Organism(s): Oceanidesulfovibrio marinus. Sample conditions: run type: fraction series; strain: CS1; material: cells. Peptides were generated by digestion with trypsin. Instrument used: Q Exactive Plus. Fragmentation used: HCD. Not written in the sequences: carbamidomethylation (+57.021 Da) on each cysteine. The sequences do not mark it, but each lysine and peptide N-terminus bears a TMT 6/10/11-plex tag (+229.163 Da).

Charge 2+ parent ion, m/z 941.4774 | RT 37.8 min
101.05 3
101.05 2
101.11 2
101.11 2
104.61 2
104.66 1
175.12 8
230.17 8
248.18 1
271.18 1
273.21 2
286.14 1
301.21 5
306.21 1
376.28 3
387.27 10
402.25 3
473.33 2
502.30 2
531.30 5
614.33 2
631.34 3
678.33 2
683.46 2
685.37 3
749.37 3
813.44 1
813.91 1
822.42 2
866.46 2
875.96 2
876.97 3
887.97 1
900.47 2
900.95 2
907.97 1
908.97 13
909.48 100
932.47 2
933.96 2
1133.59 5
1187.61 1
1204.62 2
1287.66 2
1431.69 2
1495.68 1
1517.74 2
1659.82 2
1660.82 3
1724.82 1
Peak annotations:
  175.12 y1
  387.27 y3
  502.30 y4
  631.34 y5
  1133.59 y9
  1204.62 y10
  301.21 b1
  402.25 b2
  531.30 b3
  678.33 b4
  749.37 b5
  1495.68 b11
  271.18 y2-NH3
  1287.66 y11-CH4SO
  1517.74 y13-CH4SO
  614.33 b4-CH4SO
  685.37 b5-CH4SO
  1187.61 b9-CH4SO
  1431.69 b11-CH4SO
  273.21 a1
  909.48 parent-CH4SO++
  932.47 parent-H2O++
  230.17 whole tag
Best candidate: ATEM[+15.9949]APYLEEDVLR
Assignment confidence: confident
Other possibilities: none in contention
Modified residues: oxidation on M4 | Calculated mass: 1880.9393 Da | Error: +0.5 ppm | Intensity explained: 74% | Cleavages seen: 9 of 13 | Protein: Multifunctional fusion protein (nuoB, A0ABX6NNN2) | Position in protein: 372-385 | Protein's organism: Oceanidesulfovibrio marinus